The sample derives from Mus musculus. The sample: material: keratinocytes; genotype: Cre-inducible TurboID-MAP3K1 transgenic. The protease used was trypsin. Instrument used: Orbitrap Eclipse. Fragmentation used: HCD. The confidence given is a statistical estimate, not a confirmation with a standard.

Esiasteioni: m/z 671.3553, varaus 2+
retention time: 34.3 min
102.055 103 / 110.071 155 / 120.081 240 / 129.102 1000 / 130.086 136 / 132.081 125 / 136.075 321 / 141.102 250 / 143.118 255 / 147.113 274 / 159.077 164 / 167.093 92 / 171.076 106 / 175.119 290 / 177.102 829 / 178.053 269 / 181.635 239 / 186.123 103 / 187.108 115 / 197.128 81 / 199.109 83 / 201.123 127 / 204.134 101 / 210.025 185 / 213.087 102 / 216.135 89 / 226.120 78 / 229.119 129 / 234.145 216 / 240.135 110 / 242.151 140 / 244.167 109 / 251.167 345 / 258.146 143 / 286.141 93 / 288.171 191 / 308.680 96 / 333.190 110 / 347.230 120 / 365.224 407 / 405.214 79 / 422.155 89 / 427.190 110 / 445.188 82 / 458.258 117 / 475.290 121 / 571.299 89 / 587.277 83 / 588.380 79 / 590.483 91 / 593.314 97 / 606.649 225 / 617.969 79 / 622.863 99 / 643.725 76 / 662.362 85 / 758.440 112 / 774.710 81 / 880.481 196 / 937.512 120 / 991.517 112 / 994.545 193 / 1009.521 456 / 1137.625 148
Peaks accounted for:
102.06 → imm E
120.08 → imm F
129.10 → y1-H2O
130.09 → y1-NH3
136.08 → imm Y
147.11 → y1
177.10 → a1
216.14 → y2-H2O
234.15 → y2
333.19 → b2
347.23 → y3
405.21 → int YIQ
422.16 → int EEY
458.26 → y4-NH3
475.29 → y4
588.38 → y5
662.36 → prec-H2O++
880.48 → y7
991.52 → y8-H2O
1009.52 → y8
1137.63 → y9
Proposed sequence: [Carbamidomethyl]-FKEEYIQLSK, high
Chemical formula: C62H96N14O19
Calculated monoisotopic mass: 1340.6976 Da
Precursor error: -1.2 ppm
Explained intensity: 44%
Source protein: Plasminogen activator inhibitor 2, macrophage (Serpinb2, P12388)
Position in protein: 137-146
Observed mass: 1340.696 Da
Order taken from the database: E4-Y5